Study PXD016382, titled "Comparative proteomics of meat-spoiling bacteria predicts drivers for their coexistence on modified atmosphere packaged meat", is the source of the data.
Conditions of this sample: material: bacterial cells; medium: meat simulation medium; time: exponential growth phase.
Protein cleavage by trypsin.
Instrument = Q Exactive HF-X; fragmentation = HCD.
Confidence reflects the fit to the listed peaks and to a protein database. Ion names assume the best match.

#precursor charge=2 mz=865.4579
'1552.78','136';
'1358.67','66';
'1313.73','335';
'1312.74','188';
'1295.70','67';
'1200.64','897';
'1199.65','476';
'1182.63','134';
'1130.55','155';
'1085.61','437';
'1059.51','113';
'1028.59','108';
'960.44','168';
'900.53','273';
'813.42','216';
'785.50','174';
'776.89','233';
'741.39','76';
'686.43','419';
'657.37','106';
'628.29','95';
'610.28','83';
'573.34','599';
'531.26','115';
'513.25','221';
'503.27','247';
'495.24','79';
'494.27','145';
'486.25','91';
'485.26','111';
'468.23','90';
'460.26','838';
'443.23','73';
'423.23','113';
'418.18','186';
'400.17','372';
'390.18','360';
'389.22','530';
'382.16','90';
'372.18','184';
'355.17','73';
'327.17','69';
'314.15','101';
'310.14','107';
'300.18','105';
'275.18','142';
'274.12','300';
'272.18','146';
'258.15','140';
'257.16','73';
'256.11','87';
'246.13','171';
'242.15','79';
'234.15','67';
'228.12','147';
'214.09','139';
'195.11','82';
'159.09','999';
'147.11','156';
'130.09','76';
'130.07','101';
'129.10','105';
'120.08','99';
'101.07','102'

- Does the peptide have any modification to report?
  No, none.

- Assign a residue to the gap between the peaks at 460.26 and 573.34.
  The step is 113.08; leucine or isoleucine (L/I) has residue mass 113.08 and matches it.

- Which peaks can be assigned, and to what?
  147.11 = y_1; 275.18 = y_2; 389.22 = y_3; 460.26 = y_4; 573.34 = y_5; 686.43 = y_6; 785.50 = y_7; 900.53 = y_8; 1028.59 = y_9; 1085.61 = y_10; 1199.65 = y_11; 1312.74 = y_12; 418.18 = b_4; 531.26 = b_5; 129.10 = y_1-18; 130.09 = y_1-17; 257.16 = y_2-18; 258.15 = y_2-17; 443.23 = y_4-17; 1182.63 = y_11-17; 1295.70 = y_12-17; 741.39 = y_13-17^2; 214.09 = b_3-18; 400.17 = b_4-18; 513.25 = b_5-18; 390.18 = a_4; 503.27 = a_5; 246.13 = internal-SW-28; 256.11 = internal-SW-18; 272.18 = internal-WL-28; 274.12 = internal-SW; 300.18 = internal-WL; 314.15 = internal-ANQ; 101.07 = Imm-Q; 159.09 = Imm-W

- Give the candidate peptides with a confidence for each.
  1. GSSWLNGQDVLLANQK (99%)

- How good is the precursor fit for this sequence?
  The error is +12.6 ppm relative to the theoretical m/z of 865.4470.